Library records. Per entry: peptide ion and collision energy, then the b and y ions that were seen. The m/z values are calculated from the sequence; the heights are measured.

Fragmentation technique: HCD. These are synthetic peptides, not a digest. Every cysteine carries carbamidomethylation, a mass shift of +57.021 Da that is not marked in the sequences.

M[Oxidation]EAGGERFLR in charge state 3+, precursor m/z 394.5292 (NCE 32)
175.119 469 y1
218.139 10 y3 2+
277.085 38 b2
288.203 99 y2
296.190 212 y4 2+
348.122 13 b3
360.711 92 y5 2+
389.222 199 y6 2+
417.733 779 y7 2+
435.271 220 y3
453.251 999 y8 2+
517.773 359 y9 2+

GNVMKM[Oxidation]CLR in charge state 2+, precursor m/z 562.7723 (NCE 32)
172.072 999 b2
175.119 330 y1
271.140 743 b3
288.203 73 y2
362.186 148 y5 2+
402.181 65 b4
427.706 296 y6 2+
448.234 251 y3
477.240 202 y7 2+
534.262 50 y8 2+
595.269 422 y4
723.364 470 y5
854.405 516 y6
953.473 76 y7

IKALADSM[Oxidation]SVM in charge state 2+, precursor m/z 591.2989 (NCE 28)
150.058 999 y1
242.186 483 b2
249.127 296 y2
313.223 185 b3
423.723 120 b8 2+
426.307 218 b4
467.239 191 b9 2+
483.194 65 y4
497.345 242 b5
516.773 56 b10 2+
570.226 98 y5
612.372 321 b6
685.253 42 y6
699.404 176 b7
756.290 99 y7
846.439 256 b8
933.471 635 b9
940.411 35 y9
1032.539 313 b10
1068.506 80 y10

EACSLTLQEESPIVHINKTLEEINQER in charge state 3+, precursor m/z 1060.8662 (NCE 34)
175.119 688 y1
201.087 230 b2
304.162 135 y2
361.118 298 b3
432.220 101 y3
448.150 167 b4
546.263 357 y4
561.234 87 b5
659.347 465 y5
788.390 457 y6
812.426 410 y13 2+
861.960 239 y14 2+
903.424 94 b8
917.432 396 y7
967.029 544 y16 2+
1010.545 446 y17 2+
1030.516 404 y8
1075.066 124 y18 2+
1131.564 946 y9
1132.583 259 b20 2+
1139.587 324 y19 2+
1203.617 274 y20 2+
1259.659 366 y10
1260.159 282 y21 2+
1310.682 512 y22 2+
1373.702 999 y11
1486.786 693 y12
1490.756 95 y25 2+
1623.845 779 y13
1722.913 181 y14
1933.050 108 y16

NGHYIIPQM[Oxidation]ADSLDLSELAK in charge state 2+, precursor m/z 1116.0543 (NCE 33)
147.113 39 y1
218.150 41 y2
309.131 563 b3
331.234 57 y3
472.194 761 b4
585.278 999 b5
660.393 78 y6
698.362 695 b6
767.377 56 y14 2+
975.536 83 y9
1533.746 265 y14

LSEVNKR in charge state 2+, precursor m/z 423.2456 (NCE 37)
175.119 641 y1
201.123 189 b2
303.214 60 y2
366.704 85 y6 2+
417.257 343 y3
516.325 464 y4
645.368 409 y5
732.400 999 y6

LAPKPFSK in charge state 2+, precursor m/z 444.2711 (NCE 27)
147.113 23 y1
185.128 262 b2
234.145 24 y2
303.684 5 y5 2+
352.211 999 y6 2+
387.729 157 y7 2+
478.266 384 y4
606.361 40 y5
703.414 588 y6
741.429 4 b7
774.451 46 y7

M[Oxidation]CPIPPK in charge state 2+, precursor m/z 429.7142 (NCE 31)
147.113 76 y1
244.166 247 y2
276.181 24 y5 2+
308.073 214 b2
341.218 999 y3
405.126 58 b3
454.302 21 y4
518.210 104 b4
551.355 105 y5
615.263 22 b5
711.386 28 y6

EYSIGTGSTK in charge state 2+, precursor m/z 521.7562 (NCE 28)
147.113 30 y1
248.160 27 y2
293.113 86 b2
332.187 26 y7 2+
335.193 14 y3
380.145 36 b3
392.214 85 y4
493.262 87 y5
550.283 999 y6
663.367 187 y7
750.399 472 y8